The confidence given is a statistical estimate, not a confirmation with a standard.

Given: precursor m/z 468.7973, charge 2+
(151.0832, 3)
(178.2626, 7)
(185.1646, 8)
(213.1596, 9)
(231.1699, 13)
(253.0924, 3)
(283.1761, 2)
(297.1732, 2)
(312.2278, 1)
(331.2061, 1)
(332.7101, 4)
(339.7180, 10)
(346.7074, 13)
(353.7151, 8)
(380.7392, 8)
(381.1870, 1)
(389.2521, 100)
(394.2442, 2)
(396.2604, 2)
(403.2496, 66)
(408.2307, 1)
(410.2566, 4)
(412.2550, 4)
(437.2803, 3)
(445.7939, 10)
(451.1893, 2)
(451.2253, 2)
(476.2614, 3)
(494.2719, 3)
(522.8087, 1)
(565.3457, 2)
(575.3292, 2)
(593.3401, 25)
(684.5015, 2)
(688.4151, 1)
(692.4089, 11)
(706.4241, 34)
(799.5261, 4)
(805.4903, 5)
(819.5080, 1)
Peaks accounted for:
403.2496	b7 2+
706.4241	b6
593.3401	b5
231.1699	y2
213.1596	y2-H2O
353.7151	b6 2+
805.4903	b7
799.5261	y7
494.2719	b4
476.2614	b4-H2O
253.0924	b2
297.1732	b5 2+
684.5015	y6
394.2442	b7-H2O 2+
565.3457	a5
575.3292	b5-H2O
688.4151	b6-H2O
312.2278	VIV internal
381.1870	b3
Possible identities:
#1 HDKIVIVL (prob. 99%)
Calculated mass: 935.5804 Da | Share of listed intensity explained: 48% | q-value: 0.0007 | Taxon: Homo sapiens | Measured neutral mass: 935.580 Da | Residues the ladder does not order: none

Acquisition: Biological source: Homo sapiens. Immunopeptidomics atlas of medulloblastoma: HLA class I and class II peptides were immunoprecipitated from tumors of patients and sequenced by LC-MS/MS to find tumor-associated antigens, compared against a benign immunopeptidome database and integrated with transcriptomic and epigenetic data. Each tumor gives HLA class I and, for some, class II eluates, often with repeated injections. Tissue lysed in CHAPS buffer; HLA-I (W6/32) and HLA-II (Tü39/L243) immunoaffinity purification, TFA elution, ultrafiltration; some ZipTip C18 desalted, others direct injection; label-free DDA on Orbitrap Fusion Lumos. Experimental condition: material: brain tumor tissue; clinical group: medulloblastoma; extract: HLA class I immunoprecipitation (W6/32). No protease digestion was performed before the peptides were measured. The instrument in this experiment was Orbitrap Fusion Lumos; ions were fragmented by CID.